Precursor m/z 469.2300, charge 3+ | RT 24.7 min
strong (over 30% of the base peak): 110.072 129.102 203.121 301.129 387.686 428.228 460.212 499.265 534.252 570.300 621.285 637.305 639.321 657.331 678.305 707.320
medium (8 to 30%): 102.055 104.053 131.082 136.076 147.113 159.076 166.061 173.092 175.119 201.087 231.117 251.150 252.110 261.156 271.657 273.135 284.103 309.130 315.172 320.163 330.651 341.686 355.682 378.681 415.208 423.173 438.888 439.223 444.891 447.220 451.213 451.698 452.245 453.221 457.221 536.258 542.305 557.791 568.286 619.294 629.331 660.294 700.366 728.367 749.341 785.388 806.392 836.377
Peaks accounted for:
y1 +K: 147.113
y2 +N: 261.156
y2^2: 131.082
y4 +GE: 447.220
y5 +S: 534.252
y6 +S: 621.285
y7 +G: 678.305
y8 +A: 749.341
y9 +S: 836.377
b4: 428.228
b5 +A: 499.265
b6 +A: 570.300
b7 +S: 657.331
b8 +A: 728.367
b9 +G: 785.388
y1-H2O: 129.102
y7-H2O: 660.294
y7-H2O^2: 330.651
y14-NH3^2: 637.305
b7-H2O: 639.321
b7-H2O^2: 320.163
b8-H2O^2: 355.682
a6: 542.305
int(AS): 159.076
immonium E: 102.055
Best candidate: DRGVAASAGSSGENK
Confidence: confident, 99%
Elemental formula: C54H92N20O24
Calculated monoisotopic mass: 1404.6593 Da
Error: +6.3 ppm
Protein match: Replication factor C subunit 4 (RFC4, P35249)
Location: 19-33
Organism: Homo sapiens
Measured neutral mass: 1404.668 Da

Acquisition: The sample is from Homo sapiens. Conditions of this sample: material: glioblastoma cell line cells. Acquired with HCD fragmentation.